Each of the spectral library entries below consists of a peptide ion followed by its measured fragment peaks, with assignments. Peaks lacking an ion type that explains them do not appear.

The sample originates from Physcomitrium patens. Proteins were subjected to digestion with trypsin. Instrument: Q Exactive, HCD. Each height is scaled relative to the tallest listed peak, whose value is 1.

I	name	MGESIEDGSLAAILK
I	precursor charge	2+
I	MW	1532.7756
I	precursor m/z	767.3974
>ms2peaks
'102.055': 0.191 <Imm-E>
'104.053': 0.363 <Imm-M>
'129.102': 0.274 <y1-18>
'147.112': 0.342 <y1>
'189.069': 0.455 <b2>
'256.092': 0.174 <internal-GES-18>
'260.195': 0.263 <y2>
'274.103': 0.239 <internal-GES>
'318.111': 0.369 <b3>
'373.280': 0.157 <y3>
'387.134': 0.240 <b4-18>
'405.141': 0.130 <b4>
'444.317': 0.221 <y4>
'515.356': 0.146 <y5>
'772.489': 0.318 <y8>
'887.511': 0.308 <y9>
'1016.571': 1.000 <y10>
'1129.625': 0.210 <y11>
'1216.656': 0.299 <y12>
Chance of being right: 99%

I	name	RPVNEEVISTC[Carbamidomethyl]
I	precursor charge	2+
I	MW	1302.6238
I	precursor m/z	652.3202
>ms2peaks
'179.048': 1.000 <y1>
'280.094': 0.473 <y2>
'725.344': 0.483 <b6>
'824.428': 0.579 <b7>
'937.498': 0.458 <b8>
Chance of being right: 99%